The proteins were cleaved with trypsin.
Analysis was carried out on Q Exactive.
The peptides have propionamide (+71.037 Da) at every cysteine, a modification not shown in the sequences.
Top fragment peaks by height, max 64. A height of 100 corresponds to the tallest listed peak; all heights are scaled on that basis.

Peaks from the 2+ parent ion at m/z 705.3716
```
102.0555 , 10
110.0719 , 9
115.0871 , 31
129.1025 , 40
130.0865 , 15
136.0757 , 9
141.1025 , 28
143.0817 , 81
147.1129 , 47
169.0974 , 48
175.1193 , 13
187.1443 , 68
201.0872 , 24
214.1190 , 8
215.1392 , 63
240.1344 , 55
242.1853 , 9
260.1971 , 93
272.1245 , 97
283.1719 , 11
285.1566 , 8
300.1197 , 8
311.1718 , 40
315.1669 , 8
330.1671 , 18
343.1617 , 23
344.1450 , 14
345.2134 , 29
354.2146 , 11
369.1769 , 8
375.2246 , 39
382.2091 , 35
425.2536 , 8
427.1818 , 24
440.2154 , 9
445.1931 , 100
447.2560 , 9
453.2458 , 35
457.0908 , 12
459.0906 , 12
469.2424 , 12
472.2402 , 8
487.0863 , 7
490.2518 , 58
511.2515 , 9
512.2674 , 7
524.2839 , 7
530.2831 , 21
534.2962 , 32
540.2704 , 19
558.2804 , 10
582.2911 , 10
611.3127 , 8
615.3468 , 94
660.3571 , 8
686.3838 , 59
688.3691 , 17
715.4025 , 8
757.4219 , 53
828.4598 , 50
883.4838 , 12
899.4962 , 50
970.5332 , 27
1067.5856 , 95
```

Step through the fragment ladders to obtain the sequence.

The precursor ion (m/z 705.3716, charge 2+) has a neutral mass of 1408.729 Da.

From the C-terminus, the y series, with water plus one proton (19.018) as its origin:
y1 147.1129: +128.0951 = K
y 447.2560: +300.1431 = an open gap
y 615.3468: +168.0908 = a gap (could be A + P, in either order)
y 686.3838: +71.0370 = A
y 757.4219: +71.0381 = A
y 828.4598: +71.0379 = A
y 899.4962: +71.0364 = A
y 970.5332: +71.0370 = A
y 1067.5856: +97.0524 = P
From the last y ion to the intact peptide (MH+): 342.15 = an open gap

We read the b series from the N-terminus, starting from a proton (1.007):
b2 143.0817: +142.0744 = tentatively A + A
b3 272.1245: +129.0428 = E
b4 343.1617: +71.0372 = A
b5 440.2154: +97.0537 = P
b6 511.2515: +71.0361 = A
b7 582.2911: +71.0396 = A

Reading, N- to C-terminus: (142.0744 Da)EAPAAAAA(168.0908 Da)(300.1431 Da)K (unresolved stretches are given as masses).

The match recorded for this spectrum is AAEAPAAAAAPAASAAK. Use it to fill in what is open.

142.0744 Da is AA, whose residues add up to 142.074.
168.0908 Da is PA, whose residues add up to 168.090.
300.1431 Da is ASAA, whose residues add up to 300.143.
Its calculated mass is 1408.731 Da, and the precursor gives 1408.729.

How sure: secure, 99%
Peak identities: Imm-E 102.0555 | a2 115.0871 | y1-H2O 129.1025 | y1-NH3 130.0865 | internal AP-CO 141.1025 | b2 143.0817 | y1 147.1129 | internal AP 169.0974 | internal AE 201.0872 | internal AAA 214.1190 | internal APA 240.1344 | b3 272.1245 | internal AAAA 285.1566 | internal APAA 311.1718 | a4 315.1669 | b4 343.1617 | internal AEAP 369.1769 | internal PAAAA 382.2091 | b5 440.2154 | y5 447.2560 | internal PAAAAA 453.2458 | internal PAASAA 469.2424 | b6 511.2515 | y13^2+ 534.2962 | b7 582.2911 | y7 615.3468 | y8 686.3838 | y9 757.4219 | y10 828.4598 | y11 899.4962 | y12 970.5332 | y13 1067.5856